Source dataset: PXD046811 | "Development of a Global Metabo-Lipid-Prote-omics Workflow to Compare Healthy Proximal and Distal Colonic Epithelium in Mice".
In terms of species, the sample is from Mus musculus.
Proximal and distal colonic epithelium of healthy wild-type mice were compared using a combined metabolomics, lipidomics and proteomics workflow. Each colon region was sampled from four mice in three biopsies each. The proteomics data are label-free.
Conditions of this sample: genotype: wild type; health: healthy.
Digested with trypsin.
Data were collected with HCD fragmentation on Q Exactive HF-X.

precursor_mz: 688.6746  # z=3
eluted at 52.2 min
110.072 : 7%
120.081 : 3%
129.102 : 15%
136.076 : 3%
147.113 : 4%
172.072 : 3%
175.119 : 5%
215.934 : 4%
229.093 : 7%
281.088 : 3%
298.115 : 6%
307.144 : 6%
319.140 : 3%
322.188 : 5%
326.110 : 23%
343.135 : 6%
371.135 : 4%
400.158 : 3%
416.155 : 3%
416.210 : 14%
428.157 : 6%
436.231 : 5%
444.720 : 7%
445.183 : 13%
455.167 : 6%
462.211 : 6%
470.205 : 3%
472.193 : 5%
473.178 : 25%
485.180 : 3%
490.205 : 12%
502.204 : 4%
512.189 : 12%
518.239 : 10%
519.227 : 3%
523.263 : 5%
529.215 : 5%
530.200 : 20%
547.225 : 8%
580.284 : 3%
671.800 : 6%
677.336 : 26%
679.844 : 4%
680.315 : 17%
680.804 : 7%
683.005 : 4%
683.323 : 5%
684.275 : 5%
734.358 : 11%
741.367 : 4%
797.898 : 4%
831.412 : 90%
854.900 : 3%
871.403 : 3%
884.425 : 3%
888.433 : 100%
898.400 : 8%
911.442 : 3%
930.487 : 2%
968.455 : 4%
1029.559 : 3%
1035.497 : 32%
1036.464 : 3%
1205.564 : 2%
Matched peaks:
110.072 imm(H)
129.102 y1-H2O
136.076 imm(Y)
147.113 y1
307.144 y2
470.205 y3
518.239 y8 2+
683.005 parent-NH3 3+
741.367 b14 2+
797.898 b15 2+
854.900 y15 2+
898.400 y7
911.442 y16 2+
930.487 b9
968.455 y17 2+
1029.559 b10
1205.564 y10
Best match: KNLDSTTVAVHGEEIYC[+57.0215]K 90%
Modified residues: carbamidomethylation on C17
Elemental formula: C88H142N24O31S
Monoisotopic mass: 2062.9994 Da
Explained intensity: 14%
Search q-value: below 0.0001
Taxon: Mus musculus
Measured neutral mass: 2063.002 Da
Probably co-isolated: GGGGNFGPGPGSNFR/2 at m/z 689.32, with b3 172.072, y1 175.119, b4 229.093, y2 322.188, b5 343.135, y3 436.231, b6 490.205, y4 523.263, b7 547.225, y5 580.284, y6 677.336, y7 734.358, y8 831.412, y9 888.433, y10 1035.497